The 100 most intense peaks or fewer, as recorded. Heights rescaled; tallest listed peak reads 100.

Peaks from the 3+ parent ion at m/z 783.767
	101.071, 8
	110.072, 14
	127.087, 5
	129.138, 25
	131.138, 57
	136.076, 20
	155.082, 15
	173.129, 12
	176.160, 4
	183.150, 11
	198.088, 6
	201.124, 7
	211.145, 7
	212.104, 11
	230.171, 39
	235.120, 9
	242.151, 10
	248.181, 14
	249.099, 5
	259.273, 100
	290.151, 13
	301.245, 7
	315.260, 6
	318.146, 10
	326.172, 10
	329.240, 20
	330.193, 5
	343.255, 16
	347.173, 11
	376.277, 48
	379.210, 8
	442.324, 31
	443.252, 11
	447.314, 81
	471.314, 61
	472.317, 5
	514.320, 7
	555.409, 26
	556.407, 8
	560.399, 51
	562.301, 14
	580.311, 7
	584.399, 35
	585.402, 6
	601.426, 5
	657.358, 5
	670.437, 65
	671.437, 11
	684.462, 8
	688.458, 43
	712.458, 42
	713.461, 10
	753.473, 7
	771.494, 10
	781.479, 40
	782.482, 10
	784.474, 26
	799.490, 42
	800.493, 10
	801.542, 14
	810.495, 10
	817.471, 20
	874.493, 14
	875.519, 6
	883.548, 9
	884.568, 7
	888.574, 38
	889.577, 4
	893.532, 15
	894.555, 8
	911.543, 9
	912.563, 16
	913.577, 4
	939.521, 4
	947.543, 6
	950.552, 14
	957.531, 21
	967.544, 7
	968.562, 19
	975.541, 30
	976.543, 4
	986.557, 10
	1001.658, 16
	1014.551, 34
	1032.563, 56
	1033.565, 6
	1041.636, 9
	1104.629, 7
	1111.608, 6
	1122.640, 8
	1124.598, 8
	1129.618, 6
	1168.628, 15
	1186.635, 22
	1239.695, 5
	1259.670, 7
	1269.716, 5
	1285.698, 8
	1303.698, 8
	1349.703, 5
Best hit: (tmt)-LQLQSLQNNM(ox)ILQHPLDV
Chance of being right: 99%
Lower-ranked matches: none
Modifications: a TMT 6/10/11-plex tag on the N-terminus and oxidation on M10
Share of listed intensity explained: 27%
Neutral mass: 2348.279 Da
Order not shown by the fragments: L6-Q13, P15-V18
Marked peaks:
443.252	y4
580.311	y5
343.255	b1
471.314	b2
584.399	b3
712.458	b4
799.490	b5
562.301	y5-H2O
781.479	b5-H2O
315.260	a1
684.462	a4
771.494	a5
101.071	imm Q
110.072	imm H
230.171	intact tag
129.138	reporter
131.138	reporter
472.317	b2 isotope
585.402	b3 isotope
713.461	b4 isotope
782.482	b5-H2O isotope
800.493	b5 isotope

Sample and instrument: Sampled organism(s): Bacillus subtilis PY79. Enzymatic digestion was performed using trypsin. Spectra from Orbitrap Fusion.